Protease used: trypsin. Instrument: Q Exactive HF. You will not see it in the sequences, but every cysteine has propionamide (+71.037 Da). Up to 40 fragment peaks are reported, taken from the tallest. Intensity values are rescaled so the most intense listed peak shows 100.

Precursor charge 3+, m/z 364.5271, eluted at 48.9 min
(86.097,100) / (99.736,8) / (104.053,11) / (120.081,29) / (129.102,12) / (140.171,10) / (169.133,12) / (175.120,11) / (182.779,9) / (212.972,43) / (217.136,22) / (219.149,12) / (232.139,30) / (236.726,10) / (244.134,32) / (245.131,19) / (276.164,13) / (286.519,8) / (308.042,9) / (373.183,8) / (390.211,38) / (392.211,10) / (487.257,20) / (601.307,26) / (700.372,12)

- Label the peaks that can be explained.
  imm(L/I): 86.097
y3: 390.211
y4^2+: 244.134
imm(F): 120.081
y6: 601.307
a2: 217.136
y4: 487.257
b2: 245.131
y2: 276.164
y7: 700.372
y1: 175.120
imm(M): 104.053
y3-17: 373.183

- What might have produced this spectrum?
  IMFVGGPNTR
Match probability: 99%
Alternatives: n/a

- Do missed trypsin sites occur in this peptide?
  No site was missed.

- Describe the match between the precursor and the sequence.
  Calc. m/z 364.5271, error +0.1 ppm.

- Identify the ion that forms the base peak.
  Peak m/z 86.097 -> imm(L/I): the immonium ion of leucine or isoleucine.

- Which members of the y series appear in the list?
  y1, y2, y3, y4, y6 and y7.